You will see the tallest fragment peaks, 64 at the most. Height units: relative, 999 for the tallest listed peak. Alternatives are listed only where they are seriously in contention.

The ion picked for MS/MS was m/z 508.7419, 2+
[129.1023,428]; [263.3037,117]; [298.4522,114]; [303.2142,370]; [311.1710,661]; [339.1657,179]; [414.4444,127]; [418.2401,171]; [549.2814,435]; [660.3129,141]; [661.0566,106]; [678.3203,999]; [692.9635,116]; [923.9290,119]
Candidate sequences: {"[Gln->pyro-Glu]-QAGVEMDRK": "90%"}
Modifications: cyclisation to pyroglutamate on the N-terminus
Calculated monoisotopic mass: 1015.4757 Da
Explained intensity: 83%
Bonds covered: 4 of 8
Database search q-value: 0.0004
Source protein: Large ribosomal subunit protein bL20 (rplT, A0A4P9C512)
Measured neutral mass: 1015.469 Da
Order not shown by the fragments: Q1-V4, R8-K9
Assignments:
303.2142 y(2)+
418.2401 y(3)+
549.2814 y(4)+
678.3203 y(5)+
339.1657 b(4)+
129.1023 y(1)-H2O+
660.3129 y(5)-H2O+
311.1710 a(4)+

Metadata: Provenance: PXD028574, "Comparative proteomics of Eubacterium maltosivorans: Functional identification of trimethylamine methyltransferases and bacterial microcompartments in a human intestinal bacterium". Organism of origin: Eubacterium maltosivorans. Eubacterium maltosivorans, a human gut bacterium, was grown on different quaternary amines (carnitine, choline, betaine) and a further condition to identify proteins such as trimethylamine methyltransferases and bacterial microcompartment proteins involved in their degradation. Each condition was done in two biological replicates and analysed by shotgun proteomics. The sample: material: cells; medium: basal medium with 2.5 g/L peptone and 2.5 g/L yeast extract; time: late exponential phase. Peptides were produced with trypsin as the protease. Acquired on Orbitrap Exploris 480 with HCD.